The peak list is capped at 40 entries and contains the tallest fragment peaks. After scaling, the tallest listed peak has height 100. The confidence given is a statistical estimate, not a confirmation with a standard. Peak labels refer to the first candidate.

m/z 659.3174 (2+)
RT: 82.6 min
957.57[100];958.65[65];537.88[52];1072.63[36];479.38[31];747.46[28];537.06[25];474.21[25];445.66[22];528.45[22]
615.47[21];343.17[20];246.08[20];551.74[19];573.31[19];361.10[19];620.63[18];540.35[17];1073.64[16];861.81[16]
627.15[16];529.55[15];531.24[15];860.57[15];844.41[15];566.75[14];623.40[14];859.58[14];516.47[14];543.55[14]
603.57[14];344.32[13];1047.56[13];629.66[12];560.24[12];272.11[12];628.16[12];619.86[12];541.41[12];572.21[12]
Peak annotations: y2 (272.11), y4 (474.21), y5 (573.31), y7 (747.46), y8 (860.57), y9 (957.57), y9(2+) (479.38), y10 (1072.63), y10(2+) (537.06), b2 (246.08), b3 (361.10), b8 (844.41), y3 or b3-H2O (343.17), y9 isotope (958.65), y10 isotope (1073.64)
Leading candidate: NMDPLSSVMAPR, probability 99%
Mods: none | Molecular formula: C54H92N16O18S2 | Calculated monoisotopic mass: 1316.6217 Da | Error: -1.1 ppm | Cleavages seen: 7 of 11 | Stretches of unproven order: N1-M2, M9-A10, P11-R12

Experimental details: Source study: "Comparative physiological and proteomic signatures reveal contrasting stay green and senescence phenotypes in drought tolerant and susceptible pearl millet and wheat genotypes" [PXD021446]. Organisms in this study: Triticum aestivum and [Pennisetum] glaucum subsp. monodii. SDS/phenol protein extraction, SDS-PAGE pre-fractionation, in-gel trypsin digestion; 1 µg peptides on EASY-Spray C18 50 cm column, 90 min gradient, nESI-MS/MS on LTQ Orbitrap Elite, top-20 CID data-dependent acquisition; NSAF label-free quantification. Sample conditions: extract: total protein, SDS-PAGE pre-fractionated, in-gel tryptic digest. Proteins were proteolysed with trypsin. Note that the data were acquired on LTQ Orbitrap Elite with CID fragmentation. Fragments were measured at unit resolution, so match them within 0.5 m/z.